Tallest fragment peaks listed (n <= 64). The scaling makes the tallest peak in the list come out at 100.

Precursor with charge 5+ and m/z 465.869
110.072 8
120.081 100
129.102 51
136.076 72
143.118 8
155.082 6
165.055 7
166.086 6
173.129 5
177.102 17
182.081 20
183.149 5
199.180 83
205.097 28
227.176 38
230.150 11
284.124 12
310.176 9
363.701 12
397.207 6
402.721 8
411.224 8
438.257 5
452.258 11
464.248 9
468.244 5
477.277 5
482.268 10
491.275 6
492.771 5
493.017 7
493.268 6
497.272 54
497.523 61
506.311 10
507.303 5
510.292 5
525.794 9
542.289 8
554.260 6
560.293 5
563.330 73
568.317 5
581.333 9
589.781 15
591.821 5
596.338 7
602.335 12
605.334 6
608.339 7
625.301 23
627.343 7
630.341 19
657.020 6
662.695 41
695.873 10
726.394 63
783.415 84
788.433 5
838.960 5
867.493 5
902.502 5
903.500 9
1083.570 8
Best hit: LLLPGELAKHAVSEGTKAVTKY
How sure: 0.99
Bond coverage: 14 of 21; Order not shown by the fragments: G5-E6, L7-K9, S13-E14, G15-K17
Peak annotations:
110.072	imm. H
136.076	imm. Y
182.081	y1
199.180	a2
227.176	b2
284.124	int. PGE
310.176	y2
397.207	int. LPGE
411.224	y3
464.248	y13^3+
468.244	int. PGELA
493.268	y4-NH3
510.292	y4
542.289	y10^2+
568.317	y16^3+
581.333	y5
591.821	y11^2+
596.338	int. PGELAK
627.343	y12^2+
630.341	y18^3+
662.695	y19^3+
695.873	y13^2+
867.493	y8
1083.570	y10
Further peaks fit a co-eluting peptide: FGYGARLF [z=2] - y1 166.086, b2 205.097, y4 506.311, y5 563.330, y6 726.394, y7 783.415

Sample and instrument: The study's record names Escherichia coli and Homo sapiens. Conditions of this sample: strain: A549; material: cells. The experiment did not involve protease digestion of the sample. MS/MS on Orbitrap Exploris 480, fragmentation by HCD.